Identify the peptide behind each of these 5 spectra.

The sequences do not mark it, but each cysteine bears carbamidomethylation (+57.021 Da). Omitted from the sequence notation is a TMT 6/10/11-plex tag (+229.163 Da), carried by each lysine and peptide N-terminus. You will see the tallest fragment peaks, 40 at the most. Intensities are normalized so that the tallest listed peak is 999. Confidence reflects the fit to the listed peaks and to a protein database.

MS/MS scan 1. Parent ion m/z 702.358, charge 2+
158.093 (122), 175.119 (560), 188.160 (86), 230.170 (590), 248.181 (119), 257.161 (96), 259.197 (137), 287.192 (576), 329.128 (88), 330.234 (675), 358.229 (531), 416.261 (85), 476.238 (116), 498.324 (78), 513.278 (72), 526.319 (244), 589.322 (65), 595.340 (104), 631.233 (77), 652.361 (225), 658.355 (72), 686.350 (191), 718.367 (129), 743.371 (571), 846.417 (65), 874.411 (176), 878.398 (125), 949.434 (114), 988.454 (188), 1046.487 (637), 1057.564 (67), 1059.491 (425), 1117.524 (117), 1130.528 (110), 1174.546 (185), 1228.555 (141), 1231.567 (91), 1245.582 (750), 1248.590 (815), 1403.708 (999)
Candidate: GAPACGMNAAVR (prob. 99%)
Modifications: only the fixed ones | Cleavages seen: 11 of 11
Peak labels: 158.093 (y1-NH3), 175.119 (y1), 230.170 (tag ion), 257.161 (y2-NH3), 259.197 (a1), 287.192 (b1), 329.128 (PAC internal), 330.234 (a2), 358.229 (b2), 416.261 (y4), 498.324 (a4), 513.278 (y5-NH3), 526.319 (b4), 631.233 (PACGMN internal), 658.355 (a5), 686.350 (b5), 718.367 (y7), 743.371 (b6), 846.417 (a7), 874.411 (b7), 878.398 (y8), 949.434 (y9), 988.454 (b8), 1046.487 (y10), 1059.491 (b9), 1117.524 (y11), 1130.528 (b10), 1403.708 (p)

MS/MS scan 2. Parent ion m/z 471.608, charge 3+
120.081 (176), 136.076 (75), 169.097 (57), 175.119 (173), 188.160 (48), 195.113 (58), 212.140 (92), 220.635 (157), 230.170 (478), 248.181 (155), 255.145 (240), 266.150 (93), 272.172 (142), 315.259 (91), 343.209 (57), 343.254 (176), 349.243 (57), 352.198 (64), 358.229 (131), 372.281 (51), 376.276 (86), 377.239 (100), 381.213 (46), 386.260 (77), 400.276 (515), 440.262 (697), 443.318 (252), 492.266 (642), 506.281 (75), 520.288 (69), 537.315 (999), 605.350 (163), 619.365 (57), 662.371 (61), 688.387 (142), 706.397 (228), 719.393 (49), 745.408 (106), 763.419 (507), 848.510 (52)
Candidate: FDLTGIPPAPR (prob. 90%)
Modifications: only the fixed ones | Cleavages seen: 10 of 10
Peak labels: 120.081 (Imm-F), 169.097 (PA internal), 175.119 (y1), 195.113 (PP internal), 220.635 (y4²⁺), 230.170 (tag ion), 255.145 (y2-NH3), 266.150 (PPA internal), 272.172 (y2), 343.209 (y3), 349.243 (a1), 377.239 (b1), 440.262 (y4), 492.266 (b2), 520.288 (y5-NH3), 537.315 (y5), 605.350 (b3), 688.387 (b4-H2O), 706.397 (b4), 745.408 (b5-H2O), 763.419 (b5)

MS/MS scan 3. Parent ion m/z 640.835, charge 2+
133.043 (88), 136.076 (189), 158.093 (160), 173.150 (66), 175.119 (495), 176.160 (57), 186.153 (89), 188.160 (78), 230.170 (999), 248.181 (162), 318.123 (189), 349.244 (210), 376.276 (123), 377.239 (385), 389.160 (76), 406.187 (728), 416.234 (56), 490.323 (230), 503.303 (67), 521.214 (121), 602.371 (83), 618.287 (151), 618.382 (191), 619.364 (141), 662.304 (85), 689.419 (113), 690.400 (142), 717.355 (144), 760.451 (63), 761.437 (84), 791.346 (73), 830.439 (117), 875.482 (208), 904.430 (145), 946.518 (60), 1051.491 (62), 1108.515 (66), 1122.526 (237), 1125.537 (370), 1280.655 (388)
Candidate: FLQAAN(deam)ACR (prob. 90%); alternatively FLQ(deam)AANACR (prob. 5%)
Modifications: deamidation on N6 | Cleavages seen: 8 of 8
Peak labels (top candidate): 133.043 (Imm-C(cam)), 158.093 (y1-NH3), 175.119 (y1), 230.170 (tag ion), 318.123 (y2-NH3), 349.244 (a1), 377.239 (b1), 389.160 (y3-NH3), 406.187 (y3), 490.323 (b2), 521.214 (y4), 618.382 (b3), 689.419 (b4), 760.451 (b5), 791.346 (y7), 875.482 (b6), 904.430 (y8), 946.518 (b7), 1280.655 (p)

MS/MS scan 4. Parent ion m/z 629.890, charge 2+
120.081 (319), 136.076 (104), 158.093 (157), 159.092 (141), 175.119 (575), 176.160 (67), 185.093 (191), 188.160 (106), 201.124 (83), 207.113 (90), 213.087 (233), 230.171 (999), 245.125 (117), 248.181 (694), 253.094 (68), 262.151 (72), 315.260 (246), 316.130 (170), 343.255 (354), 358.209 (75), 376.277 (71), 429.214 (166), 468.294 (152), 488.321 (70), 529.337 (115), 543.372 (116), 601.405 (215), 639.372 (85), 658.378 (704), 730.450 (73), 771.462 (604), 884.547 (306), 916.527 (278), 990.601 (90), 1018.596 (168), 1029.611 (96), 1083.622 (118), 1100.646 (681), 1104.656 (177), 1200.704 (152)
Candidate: LWELLLSR (prob. 99%)
Modifications: only the fixed ones | Cleavages seen: 7 of 7
Peak labels: 158.093 (y1-NH3), 159.092 (Imm-W), 175.119 (y1), 201.124 (LS internal), 230.171 (tag ion), 245.125 (y2-NH3), 262.151 (y2), 315.260 (a1), 316.130 (WE internal), 343.255 (b1), 358.209 (y3-NH3), 429.214 (WEL internal), 488.321 (y4), 529.337 (b2), 601.405 (y5), 658.378 (b3), 730.450 (y6), 771.462 (b4), 884.547 (b5), 916.527 (y7)

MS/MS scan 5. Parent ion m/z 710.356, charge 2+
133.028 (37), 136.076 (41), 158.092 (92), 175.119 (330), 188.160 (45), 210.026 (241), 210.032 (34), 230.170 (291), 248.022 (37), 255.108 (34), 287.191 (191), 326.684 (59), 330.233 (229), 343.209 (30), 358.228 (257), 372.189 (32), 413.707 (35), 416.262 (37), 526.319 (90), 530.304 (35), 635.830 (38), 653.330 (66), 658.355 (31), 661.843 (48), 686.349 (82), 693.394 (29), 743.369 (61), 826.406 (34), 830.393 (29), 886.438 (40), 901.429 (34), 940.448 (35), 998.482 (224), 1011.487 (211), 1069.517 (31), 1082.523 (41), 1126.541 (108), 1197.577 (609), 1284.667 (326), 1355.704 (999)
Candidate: GAPACGM(ox)NAAVR (prob. 99%)
Modifications: oxidation on M7 | Cleavages seen: 8 of 11
Peak labels: 158.092 (y1-NH3), 175.119 (y1), 230.170 (tag ion), 287.191 (b1), 330.233 (a2), 358.228 (b2), 416.262 (y4), 526.319 (b4), 530.304 (y5), 658.355 (a5), 686.349 (b5), 743.369 (b6), 826.406 (b7-CH4SO), 830.393 (y8-CH4SO), 901.429 (y9-CH4SO), 940.448 (b8-CH4SO), 998.482 (y10-CH4SO), 1011.487 (b9-CH4SO), 1069.517 (y11-CH4SO), 1082.523 (b10-CH4SO)

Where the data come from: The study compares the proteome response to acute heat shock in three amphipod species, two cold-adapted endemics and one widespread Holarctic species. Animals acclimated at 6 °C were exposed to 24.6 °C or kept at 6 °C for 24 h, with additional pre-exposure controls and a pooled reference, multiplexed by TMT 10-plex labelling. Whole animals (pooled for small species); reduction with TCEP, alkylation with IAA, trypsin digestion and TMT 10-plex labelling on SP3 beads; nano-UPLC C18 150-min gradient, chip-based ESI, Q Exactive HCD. Proteolysis: trypsin. Tandem mass spectra were obtained on Q Exactive. Note that fragments of known charge are reported as if singly charged.